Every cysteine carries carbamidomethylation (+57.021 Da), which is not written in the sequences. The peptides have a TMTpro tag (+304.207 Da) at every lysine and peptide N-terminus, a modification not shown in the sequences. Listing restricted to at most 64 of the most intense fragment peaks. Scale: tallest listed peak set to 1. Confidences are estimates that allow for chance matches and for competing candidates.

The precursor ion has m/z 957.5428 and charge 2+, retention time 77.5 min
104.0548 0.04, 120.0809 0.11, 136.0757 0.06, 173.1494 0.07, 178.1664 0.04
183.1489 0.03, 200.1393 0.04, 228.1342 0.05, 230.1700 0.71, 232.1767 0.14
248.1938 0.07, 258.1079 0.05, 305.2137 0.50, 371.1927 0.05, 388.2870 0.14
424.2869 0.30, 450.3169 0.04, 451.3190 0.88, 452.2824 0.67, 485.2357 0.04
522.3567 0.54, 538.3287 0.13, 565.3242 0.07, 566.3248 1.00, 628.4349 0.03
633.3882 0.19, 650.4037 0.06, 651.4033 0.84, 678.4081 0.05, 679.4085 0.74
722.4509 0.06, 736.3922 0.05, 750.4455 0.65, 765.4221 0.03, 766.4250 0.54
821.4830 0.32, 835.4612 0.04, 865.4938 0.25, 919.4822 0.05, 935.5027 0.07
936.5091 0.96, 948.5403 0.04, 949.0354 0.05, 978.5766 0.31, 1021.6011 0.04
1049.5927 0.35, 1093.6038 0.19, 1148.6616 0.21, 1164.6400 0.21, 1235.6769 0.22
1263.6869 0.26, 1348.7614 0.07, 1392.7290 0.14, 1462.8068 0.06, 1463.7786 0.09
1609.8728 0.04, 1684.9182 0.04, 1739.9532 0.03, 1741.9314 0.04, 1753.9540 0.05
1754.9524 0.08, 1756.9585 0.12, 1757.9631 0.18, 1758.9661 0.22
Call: FNIAADLVDEAK, 99%
PTMs: only the fixed ones | Calculated mass: 1913.0755 Da | Explained intensity: 81% | Backbone bonds with an ion: 11 of 11 | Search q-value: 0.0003 | Residues the ladder does not order: none
Peak identities: y1 at 451.3190; y2 at 522.3567; y3 at 651.4033; y4 at 766.4250; y5 at 865.4938; y6 at 978.5766; y7 at 1093.6038; y8 at 1164.6400; y9 at 1235.6769; y10 at 1348.7614; y11 at 1462.8068; b1 at 452.2824; b2 at 566.3248; b3 at 679.4085; b4 at 750.4455; b5 at 821.4830; b6 at 936.5091; b7 at 1049.5927; b8 at 1148.6616; b9 at 1263.6869; b10 at 1392.7290; b11 at 1463.7786; y3-H2O at 633.3882; b6-NH3 at 919.4822; a1 at 424.2869; a2 at 538.3287; a4 at 722.4509; a7 at 1021.6011; prec-H2O²⁺ at 948.5403; prec-NH3²⁺ at 949.0354; int. NI-CO at 200.1393; int. NI at 228.1342; int. AAD at 258.1079; int. IAAD at 371.1927; immonium F at 120.0809; cleaved tag at 305.2137

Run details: This sample is of Arabidopsis thaliana origin. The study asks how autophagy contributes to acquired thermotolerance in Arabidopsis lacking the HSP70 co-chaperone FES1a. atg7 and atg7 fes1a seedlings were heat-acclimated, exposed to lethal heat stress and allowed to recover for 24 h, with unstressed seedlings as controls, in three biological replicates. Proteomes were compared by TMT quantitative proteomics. Enzymatic digestion was performed using trypsin. Recorded with HCD fragmentation (instrument: Q Exactive HF).